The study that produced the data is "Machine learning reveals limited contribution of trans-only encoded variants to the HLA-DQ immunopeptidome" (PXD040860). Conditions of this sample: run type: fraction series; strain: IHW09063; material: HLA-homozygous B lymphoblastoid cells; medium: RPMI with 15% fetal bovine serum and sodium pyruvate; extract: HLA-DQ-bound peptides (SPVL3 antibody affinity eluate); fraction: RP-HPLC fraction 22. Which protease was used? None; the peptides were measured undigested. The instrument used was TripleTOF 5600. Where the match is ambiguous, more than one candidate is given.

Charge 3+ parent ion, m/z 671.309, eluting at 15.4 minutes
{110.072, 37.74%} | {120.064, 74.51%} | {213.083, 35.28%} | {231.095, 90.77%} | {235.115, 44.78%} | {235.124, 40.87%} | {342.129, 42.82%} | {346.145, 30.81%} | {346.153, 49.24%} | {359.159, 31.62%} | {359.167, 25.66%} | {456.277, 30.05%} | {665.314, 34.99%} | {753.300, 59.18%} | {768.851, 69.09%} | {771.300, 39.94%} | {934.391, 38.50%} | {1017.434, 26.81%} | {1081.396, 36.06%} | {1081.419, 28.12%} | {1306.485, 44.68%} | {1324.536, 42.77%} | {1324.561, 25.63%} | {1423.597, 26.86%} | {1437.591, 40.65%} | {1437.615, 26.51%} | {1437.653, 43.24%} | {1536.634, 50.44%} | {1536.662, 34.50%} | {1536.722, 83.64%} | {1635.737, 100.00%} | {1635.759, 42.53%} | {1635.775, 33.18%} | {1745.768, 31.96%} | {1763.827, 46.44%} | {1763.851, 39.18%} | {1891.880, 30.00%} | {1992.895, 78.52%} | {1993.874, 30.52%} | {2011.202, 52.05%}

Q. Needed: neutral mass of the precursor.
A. The value is 2010.905 Da, the product of (m/z − 1.00728) and 3.

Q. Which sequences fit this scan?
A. HPEEYDYM(ox)KDIVVQET
Est. probability: 99%

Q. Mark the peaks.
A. imm H = 110.07 | y1+ = 120.06 | y2-H2O+ = 231.10 | b2+ = 235.12 | b3-H2O+ = 346.15 | y3-H2O+ = 359.16 | KDIV internal = 456.28 | prec-H2O+++ = 665.31 | b6-H2O+ = 753.30 | b12++ = 768.85 | b6+ = 771.30 | b7+ = 934.39 | b8+ = 1081.40 | b10-H2O+ = 1306.49 | b10+ = 1324.54 | b11+ = 1437.59 | b12+ = 1536.66 | b13+ = 1635.74 | b14-H2O+ = 1745.77 | b14+ = 1763.83

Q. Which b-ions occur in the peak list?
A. b2, b6, b7, b8, b10, b11, b12, b13 and b14.

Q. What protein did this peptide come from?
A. Calumenin (CALU, O43852), residues 181 to 196.

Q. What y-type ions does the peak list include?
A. y1.

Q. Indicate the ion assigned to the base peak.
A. The ion observed at m/z 1635.737 is b13+. It represents the first 13 residues (HPEEYDYMKDIVV), charge 1+.